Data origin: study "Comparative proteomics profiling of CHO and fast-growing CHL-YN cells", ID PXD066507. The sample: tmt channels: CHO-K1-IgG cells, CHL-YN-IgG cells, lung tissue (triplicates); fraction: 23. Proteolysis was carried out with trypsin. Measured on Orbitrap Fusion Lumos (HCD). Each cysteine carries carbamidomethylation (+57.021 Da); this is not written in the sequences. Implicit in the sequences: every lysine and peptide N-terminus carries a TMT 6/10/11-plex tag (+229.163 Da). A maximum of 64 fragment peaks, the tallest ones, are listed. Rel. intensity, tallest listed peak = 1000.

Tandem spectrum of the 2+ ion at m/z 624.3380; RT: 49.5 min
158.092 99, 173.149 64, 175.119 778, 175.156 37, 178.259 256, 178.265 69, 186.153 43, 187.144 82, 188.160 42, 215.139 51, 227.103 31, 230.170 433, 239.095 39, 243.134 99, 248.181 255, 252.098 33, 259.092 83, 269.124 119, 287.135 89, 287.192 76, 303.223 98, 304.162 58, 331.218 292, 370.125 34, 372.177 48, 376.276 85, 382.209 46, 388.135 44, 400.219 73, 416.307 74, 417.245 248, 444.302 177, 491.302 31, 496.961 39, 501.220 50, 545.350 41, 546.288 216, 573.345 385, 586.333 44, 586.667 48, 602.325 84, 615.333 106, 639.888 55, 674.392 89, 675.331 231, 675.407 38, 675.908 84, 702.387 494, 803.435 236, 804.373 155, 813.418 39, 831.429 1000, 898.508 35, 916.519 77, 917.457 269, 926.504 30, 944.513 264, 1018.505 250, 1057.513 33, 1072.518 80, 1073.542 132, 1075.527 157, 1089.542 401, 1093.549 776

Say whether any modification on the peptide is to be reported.
No reportable modification.

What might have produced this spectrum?
TIEEELER
Reliability: 99%

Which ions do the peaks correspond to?
| m/z | ion |
|---|---|
| 175.119 | y1 |
| 304.162 | y2 |
| 417.245 | y3 |
| 546.288 | y4 |
| 675.331 | y5 |
| 804.373 | y6 |
| 917.457 | y7 |
| 331.218 | b1 |
| 444.302 | b2 |
| 573.345 | b3 |
| 702.387 | b4 |
| 831.429 | b5 |
| 944.513 | b6 |
| 158.092 | y1-NH3 |
| 287.135 | y2-NH3 |
| 400.219 | y3-NH3 |
| 813.418 | b5-H2O |
| 926.504 | b6-H2O |
| 303.223 | a1 |
| 416.307 | a2 |
| 545.350 | a3 |
| 674.392 | a4 |
| 803.435 | a5 |
| 916.519 | a6 |
| 615.333 | parent-H2O²⁺ |
| 215.139 | IE-CO internal |
| 243.134 | IE internal |
| 259.092 | EE internal |
| 370.125 | EEE-H2O internal |
| 372.177 | IEE internal |
| 388.135 | EEE internal |
| 501.220 | IEEE internal |
| 230.170 | tag ion |

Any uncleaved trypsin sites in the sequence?
No site was missed.

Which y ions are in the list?
y1, y2, y3, y4, y5, y6 and y7.

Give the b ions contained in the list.
b1, b2, b3, b4, b5 and b6.